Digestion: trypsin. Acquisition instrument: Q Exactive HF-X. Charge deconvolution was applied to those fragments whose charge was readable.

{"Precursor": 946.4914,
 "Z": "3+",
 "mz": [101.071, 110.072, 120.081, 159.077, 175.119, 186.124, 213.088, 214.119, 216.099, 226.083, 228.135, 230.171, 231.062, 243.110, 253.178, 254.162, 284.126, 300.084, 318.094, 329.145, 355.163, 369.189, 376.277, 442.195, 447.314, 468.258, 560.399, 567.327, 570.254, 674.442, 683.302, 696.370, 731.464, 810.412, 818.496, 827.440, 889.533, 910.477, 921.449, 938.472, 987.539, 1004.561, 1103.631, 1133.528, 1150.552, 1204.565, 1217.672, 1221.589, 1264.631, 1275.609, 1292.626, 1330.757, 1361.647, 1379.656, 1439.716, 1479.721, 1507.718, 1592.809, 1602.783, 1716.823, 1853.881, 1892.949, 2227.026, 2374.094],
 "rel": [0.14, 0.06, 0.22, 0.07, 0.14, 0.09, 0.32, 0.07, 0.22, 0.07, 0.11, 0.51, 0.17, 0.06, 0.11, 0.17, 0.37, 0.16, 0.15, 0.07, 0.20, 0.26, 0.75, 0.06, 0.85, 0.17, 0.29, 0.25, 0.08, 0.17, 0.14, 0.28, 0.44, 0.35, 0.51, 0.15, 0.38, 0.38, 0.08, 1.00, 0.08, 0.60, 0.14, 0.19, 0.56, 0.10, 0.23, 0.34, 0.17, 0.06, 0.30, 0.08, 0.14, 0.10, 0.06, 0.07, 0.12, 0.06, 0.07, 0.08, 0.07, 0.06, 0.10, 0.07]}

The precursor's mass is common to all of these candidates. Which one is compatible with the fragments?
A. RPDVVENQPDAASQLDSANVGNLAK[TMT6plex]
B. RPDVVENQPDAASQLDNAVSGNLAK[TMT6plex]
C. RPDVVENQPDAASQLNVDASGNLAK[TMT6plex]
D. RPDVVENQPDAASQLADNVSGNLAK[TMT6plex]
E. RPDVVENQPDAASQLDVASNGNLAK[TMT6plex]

Option C.

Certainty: high
Identified fragments:
mz,ion
101.07,Q immonium
159.08,int AS
186.12,int NV-CO
213.09,int PD
214.12,int NV
216.10,int SQ
228.14,int LN
230.17,cleaved tag
243.11,int NQ
254.16,b2
284.13,int PDA
329.15,int NVD
355.16,int PDAA
369.19,b3
376.28,y1
442.20,int PDAAS
447.31,y2
468.26,b4
560.40,y3
567.33,b5
570.25,int PDAASQ
674.44,y4
696.37,b6
731.46,y5
810.41,b7
818.50,y6
889.53,y7
910.48,a8
921.45,b8-NH3
938.47,b8
987.54,y8-NH3
1004.56,y8
1103.63,y9
1133.53,b10-NH3
1150.55,b10
1204.57,b11-NH3
1217.67,y10
1221.59,b11
1264.63,a12
1275.61,b12-NH3
1292.63,b12
1330.76,y11
1361.65,b13-H2O
1379.66,b13
1479.72,a14
1507.72,b14
1602.78,b15-H2O
1716.82,b16-H2O